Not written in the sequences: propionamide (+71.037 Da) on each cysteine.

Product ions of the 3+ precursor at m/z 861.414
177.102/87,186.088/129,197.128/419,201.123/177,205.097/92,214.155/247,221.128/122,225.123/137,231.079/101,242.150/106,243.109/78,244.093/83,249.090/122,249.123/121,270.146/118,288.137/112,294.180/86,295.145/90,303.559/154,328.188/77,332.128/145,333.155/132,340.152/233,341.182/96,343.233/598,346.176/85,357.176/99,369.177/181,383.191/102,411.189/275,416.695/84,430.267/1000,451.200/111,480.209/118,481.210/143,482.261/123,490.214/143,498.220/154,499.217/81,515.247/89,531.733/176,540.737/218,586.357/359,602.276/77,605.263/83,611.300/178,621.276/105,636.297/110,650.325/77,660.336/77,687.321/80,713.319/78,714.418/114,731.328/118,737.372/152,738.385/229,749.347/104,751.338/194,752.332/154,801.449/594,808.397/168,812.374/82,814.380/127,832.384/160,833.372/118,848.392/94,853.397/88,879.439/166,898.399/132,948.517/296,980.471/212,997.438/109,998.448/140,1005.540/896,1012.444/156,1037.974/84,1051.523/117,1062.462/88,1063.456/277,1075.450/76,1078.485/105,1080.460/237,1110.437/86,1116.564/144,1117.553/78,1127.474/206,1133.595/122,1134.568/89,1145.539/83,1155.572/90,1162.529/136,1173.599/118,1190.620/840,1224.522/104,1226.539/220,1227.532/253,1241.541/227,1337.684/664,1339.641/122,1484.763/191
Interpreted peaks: [(177.102, "int. FG-CO"), (186.088, "int. GQ"), (197.128, "int. PV"), (205.097, "int. FG"), (214.155, "a2+"), (221.128, "int. FT-CO"), (225.123, "b2-NH3+"), (231.079, "int. TM[+15.9949]-H2O"), (242.150, "b2+"), (243.109, "int. GQG"), (249.090, "int. TM[+15.9949]"), (249.123, "int. FT"), (295.145, "int. FF"), (333.155, "int. FGQ"), (340.152, "b3-NH3+"), (341.182, "int. GVSP"), (343.233, "y3+"), (357.176, "b3+"), (411.189, "b4-NH3+"), (430.267, "y4+"), (498.220, "b5-NH3+"), (515.247, "b5+"), (586.357, "y6+"), (602.276, "b6+"), (660.336, "y13-H2O++"), (714.418, "y7+"), (749.347, "b7+"), (801.449, "y8+"), (832.384, "b8-H2O+"), (833.372, "b8-NH3+"), (948.517, "y9+"), (997.438, "b9+"), (1005.540, "y10+"), (1080.460, "b10-H2O+"), (1116.564, "y11-NH3+"), (1133.595, "y11+"), (1162.529, "y22-NH3++"), (1173.599, "y12-NH3+"), (1190.620, "y12+"), (1227.532, "b11-H2O+"), (1337.684, "y13+"), (1484.763, "y14+")]
First choice: QIDASSFTM[+15.9949]TFFGQGFSQGVSPVK, almost certain, 99%
Modifications: oxidation on M9 | Elemental formula: C116H172N28O37S | Intensity explained: 58% | Bonds covered: 17 of 23 | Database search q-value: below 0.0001 | Precursor neutral mass: 2581.220 Da

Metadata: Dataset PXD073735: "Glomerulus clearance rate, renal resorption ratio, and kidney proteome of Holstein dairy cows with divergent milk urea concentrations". Source organism: Bos taurus. Experimental condition: strain: German Holstein; material: kidney cortex and medulla; medium: total mixed ration, 15% crude protein. Digested with trypsin. MS used: Q Exactive HF.